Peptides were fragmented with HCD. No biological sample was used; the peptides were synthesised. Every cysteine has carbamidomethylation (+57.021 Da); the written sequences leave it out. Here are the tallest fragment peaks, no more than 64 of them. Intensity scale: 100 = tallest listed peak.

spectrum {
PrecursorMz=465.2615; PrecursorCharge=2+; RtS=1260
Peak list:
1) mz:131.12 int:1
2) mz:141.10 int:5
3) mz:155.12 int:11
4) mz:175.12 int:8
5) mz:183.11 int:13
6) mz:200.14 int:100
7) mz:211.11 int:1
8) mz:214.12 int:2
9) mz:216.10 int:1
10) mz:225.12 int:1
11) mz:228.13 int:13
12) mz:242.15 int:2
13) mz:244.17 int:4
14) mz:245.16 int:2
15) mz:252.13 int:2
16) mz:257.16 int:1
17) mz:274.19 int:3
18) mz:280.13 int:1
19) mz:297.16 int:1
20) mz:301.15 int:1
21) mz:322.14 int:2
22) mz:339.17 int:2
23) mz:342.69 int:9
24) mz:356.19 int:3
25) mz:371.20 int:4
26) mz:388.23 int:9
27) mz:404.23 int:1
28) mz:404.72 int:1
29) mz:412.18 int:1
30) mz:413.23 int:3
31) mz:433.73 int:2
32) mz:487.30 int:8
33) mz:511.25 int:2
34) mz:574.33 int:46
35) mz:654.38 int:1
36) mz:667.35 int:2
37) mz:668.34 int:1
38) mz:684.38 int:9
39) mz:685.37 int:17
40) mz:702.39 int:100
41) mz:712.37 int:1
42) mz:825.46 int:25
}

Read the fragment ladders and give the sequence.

At charge 2+, a precursor m/z of 465.2615 gives a neutral mass of 928.508 Da.

We read the y series from the C-terminus, starting from water plus a proton (19.018):
y1 175.12: +156.10 = R
y2 274.19: +99.07 = V
y3 388.23: +114.04 = N
y4 487.30: +99.07 = V
y5 574.33: +87.03 = S
y6 702.39: +128.06 = Q
Difference between MH+ and the last y ion: 227.13 = a gap, perhaps A + R, or L/I + N, or Q + V

b series read N-terminus first; origin at a proton (1.007):
b2 228.13: +227.12 = a gap, perhaps A + R, or L/I + N, or Q + V
b3 356.19: +128.06 = Q

The steps fix <227.12>QSVNVR, where a mass stands for residues that they leave open.

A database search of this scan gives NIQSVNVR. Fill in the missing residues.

227.12 Da is NI, whose residues add up to 227.127.
Whole peptide: calculated 928.509 Da, measured 928.508.

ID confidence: very strong
Annotation:
* 175.12 = y1
* 274.19 = y2
* 388.23 = y3
* 487.30 = y4
* 574.33 = y5
* 702.39 = y6
* 228.13 = b2
* 356.19 = b3
* 257.16 = y2-NH3
* 371.20 = y3-NH3
* 684.38 = y6-H2O
* 685.37 = y6-NH3
* 342.69 = y6-H2O²⁺
* 211.11 = b2-NH3
* 339.17 = b3-NH3
* 200.14 = a2
* 214.12 = int(VN)
* 216.10 = int(QS)
* 242.15 = int(IQ)
* 301.15 = int(SVN)